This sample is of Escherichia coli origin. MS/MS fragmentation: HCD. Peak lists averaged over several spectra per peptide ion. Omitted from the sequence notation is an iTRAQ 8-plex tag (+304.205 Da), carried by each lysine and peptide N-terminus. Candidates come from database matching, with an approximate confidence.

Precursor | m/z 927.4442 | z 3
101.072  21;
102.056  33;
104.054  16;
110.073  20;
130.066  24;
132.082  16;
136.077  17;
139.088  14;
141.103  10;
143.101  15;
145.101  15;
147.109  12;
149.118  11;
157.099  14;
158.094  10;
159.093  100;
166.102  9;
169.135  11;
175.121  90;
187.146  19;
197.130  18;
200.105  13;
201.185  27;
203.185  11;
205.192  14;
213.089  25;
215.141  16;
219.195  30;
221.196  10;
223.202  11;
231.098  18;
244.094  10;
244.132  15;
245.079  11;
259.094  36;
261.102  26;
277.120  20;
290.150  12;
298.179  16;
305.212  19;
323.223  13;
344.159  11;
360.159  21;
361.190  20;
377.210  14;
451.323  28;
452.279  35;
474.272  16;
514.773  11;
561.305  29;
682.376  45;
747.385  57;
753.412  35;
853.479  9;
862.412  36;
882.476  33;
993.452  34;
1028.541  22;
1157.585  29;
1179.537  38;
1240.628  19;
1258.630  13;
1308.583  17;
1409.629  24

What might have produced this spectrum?
FTEAQFETLTEWMDWSLADR
Confidence: near certain
Not ruled out: none

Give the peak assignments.
imm. Q 101.072
imm. E 102.056
imm. M 104.054
y1-NH3 158.094
imm. W 159.093
y1 175.121
int. TL-CO 187.146
int. TL-H2O 197.130
int. AQ 200.105
int. TE-H2O 213.089
int. TL 215.141
int. TE 231.098
int. FE 277.120
y2 290.150
cleaved tag 305.212
y3-NH3 344.159
y3 361.190
b1 452.279
y4 474.272
y5 561.305
b3 682.376
y6 747.385
b4 753.412
y7 862.412
y8 993.452
b6 1028.541
b7 1157.585
y9 1179.537
b8-H2O 1240.628
b8 1258.630
y10 1308.583
y11 1409.629

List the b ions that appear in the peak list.
b1, b3, b4, b6, b7 and b8.

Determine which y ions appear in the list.
y1, y2, y3, y4, y5, y6, y7, y8, y9, y10 and y11.